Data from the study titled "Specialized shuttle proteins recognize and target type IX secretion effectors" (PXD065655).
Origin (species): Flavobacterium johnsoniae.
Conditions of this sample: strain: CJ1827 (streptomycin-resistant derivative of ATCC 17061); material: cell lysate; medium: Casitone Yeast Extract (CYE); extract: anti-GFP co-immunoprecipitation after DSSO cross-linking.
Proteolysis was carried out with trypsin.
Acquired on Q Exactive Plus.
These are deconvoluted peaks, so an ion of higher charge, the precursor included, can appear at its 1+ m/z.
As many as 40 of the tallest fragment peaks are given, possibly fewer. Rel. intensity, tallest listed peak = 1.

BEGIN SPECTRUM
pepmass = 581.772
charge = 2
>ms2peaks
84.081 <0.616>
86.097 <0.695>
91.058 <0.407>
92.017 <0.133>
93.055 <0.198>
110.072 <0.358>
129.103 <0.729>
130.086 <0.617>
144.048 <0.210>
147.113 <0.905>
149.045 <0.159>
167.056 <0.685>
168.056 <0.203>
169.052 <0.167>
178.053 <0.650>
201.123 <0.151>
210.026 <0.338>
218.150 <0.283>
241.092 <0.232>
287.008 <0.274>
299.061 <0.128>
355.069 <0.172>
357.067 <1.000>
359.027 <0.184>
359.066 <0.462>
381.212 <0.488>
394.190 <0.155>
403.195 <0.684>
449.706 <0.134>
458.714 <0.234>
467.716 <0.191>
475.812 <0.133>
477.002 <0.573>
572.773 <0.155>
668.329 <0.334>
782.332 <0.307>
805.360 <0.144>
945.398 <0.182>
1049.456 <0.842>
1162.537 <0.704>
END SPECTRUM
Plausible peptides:
1. IDEHTADYAK - confident
Elemental formula: C50H75N13O19; Share of listed intensity explained: 57%; Backbone bonds with an ion: 7 of 9; Observed mass: 1161.529 Da
What each peak is: 147.113: y1 | 218.150: y2 | 381.212: y3 | 668.329: y6 | 403.195: y7²⁺ | 467.716: y8²⁺ | 1049.456: y9 | 782.332: b7 | 945.398: b8 | 129.103: y1-H2O | 130.086: y1-NH3 | 394.190: y7-H2O²⁺ | 458.714: y8-H2O²⁺ | 201.123: a2 | 572.773: precursor-H2O²⁺ | 1162.537: precursor | 84.081: imm(K-NH3) | 86.097: imm(L/I) | 110.072: imm(H)